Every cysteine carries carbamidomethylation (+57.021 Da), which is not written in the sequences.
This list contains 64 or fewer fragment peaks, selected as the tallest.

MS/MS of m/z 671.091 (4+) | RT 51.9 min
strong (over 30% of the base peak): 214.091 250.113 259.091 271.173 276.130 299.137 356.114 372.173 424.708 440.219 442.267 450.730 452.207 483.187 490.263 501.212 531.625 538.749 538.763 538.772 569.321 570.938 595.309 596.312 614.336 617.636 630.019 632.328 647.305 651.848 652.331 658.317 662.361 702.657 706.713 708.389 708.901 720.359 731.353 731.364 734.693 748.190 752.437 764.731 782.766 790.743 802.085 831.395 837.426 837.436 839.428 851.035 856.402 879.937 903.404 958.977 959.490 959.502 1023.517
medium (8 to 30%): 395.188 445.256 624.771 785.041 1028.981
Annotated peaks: {"720.36": "y6+", "424.71": "y7++ +Q", "538.76": "y9++ +ID", "595.31": "y10++ +I", "651.85": "y11++ +I", "708.39": "y12++ +L", "837.44": "y14++ +EE", "958.98": "y16++ +NE", "731.36": "y18+++ +FQ", "802.09": "y20+++ +LV", "490.26": "b4+", "831.40": "y7-NH3+", "372.17": "int. EEL"}
Candidates:
1) NYLVFQNEEELIIIDQHAAHER, probability 90%
PTMs: none; Elemental formula: C119H181N33O38; Monoisotopic mass: 2680.3245 Da; Backbone bonds with an ion: 10 of 21; Source protein: DNA mismatch repair protein MutL (mutL, A0ABY6HT74); Location: 493-514; Taxon: Candidatus Lokiarchaeum; Residues the ladder does not order: N1-Y2, L3-V4, F5-Q6, N7-E8, I14-D15, H17-R22

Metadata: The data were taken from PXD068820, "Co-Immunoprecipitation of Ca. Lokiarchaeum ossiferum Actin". Organism: Candidatus Lokiarchaeum ossiferum. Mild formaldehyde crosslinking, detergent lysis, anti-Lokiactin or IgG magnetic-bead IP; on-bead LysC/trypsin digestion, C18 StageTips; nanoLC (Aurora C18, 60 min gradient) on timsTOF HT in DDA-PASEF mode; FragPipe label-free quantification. Sample conditions: material: formaldehyde-crosslinked cell lysate; treatment: anti-Lokiactin antibody pull-down; extract: immunoprecipitation, on-bead digest. Cleaved with trypsin. Instrument: timsTOF HT.